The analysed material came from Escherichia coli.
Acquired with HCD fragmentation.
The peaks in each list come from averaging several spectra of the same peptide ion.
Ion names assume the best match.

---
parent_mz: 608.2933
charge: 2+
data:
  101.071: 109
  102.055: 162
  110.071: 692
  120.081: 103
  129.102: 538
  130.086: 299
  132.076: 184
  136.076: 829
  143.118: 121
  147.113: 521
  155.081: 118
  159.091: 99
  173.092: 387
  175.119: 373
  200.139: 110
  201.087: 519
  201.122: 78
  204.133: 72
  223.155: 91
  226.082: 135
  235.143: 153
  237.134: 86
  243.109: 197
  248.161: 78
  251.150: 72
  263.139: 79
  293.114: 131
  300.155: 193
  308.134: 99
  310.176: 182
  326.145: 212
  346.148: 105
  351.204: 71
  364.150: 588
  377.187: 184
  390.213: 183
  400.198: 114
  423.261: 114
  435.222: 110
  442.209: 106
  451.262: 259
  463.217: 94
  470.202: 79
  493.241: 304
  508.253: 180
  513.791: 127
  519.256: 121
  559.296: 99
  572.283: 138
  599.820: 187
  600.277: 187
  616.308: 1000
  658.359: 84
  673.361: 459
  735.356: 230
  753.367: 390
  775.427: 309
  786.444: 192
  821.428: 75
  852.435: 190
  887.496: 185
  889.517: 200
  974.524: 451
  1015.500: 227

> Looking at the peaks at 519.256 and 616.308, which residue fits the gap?
Gap of 97.052 observed, consistent with residue mass 97.053 for proline (P).

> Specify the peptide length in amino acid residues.
It has 10 residues.

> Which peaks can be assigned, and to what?
102.055 immonium E | 110.071 immonium H | 129.102 y1-H2O | 130.086 y1-NH3 | 136.076 immonium Y | 147.113 y1 | 159.091 immonium W | 173.092 a2 | 201.087 b2 | 235.143 int. YV-CO | 237.134 int. VH | 263.139 int. YV | 293.114 int. EY | 364.150 b3 | 377.187 y6 2+ | 390.213 y3 | 400.198 int. YVH | 435.222 a4 | 463.217 b4 | 470.202 int. PEGW | 508.253 y8 2+ | 519.256 y4 | 572.283 a5 | 600.277 b5 | 616.308 y5 | 735.356 y6-H2O | 753.367 y6 | 852.435 y7 | 1015.500 y8

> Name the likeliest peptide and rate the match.
1. AEYVHPEGWK (99%)

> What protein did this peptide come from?
Protease 3 (ptrA, P05458), residues 933 to 942.

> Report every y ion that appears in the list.
y1, y3, y4, y5, y6, y7 and y8.

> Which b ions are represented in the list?
b2, b3, b4 and b5.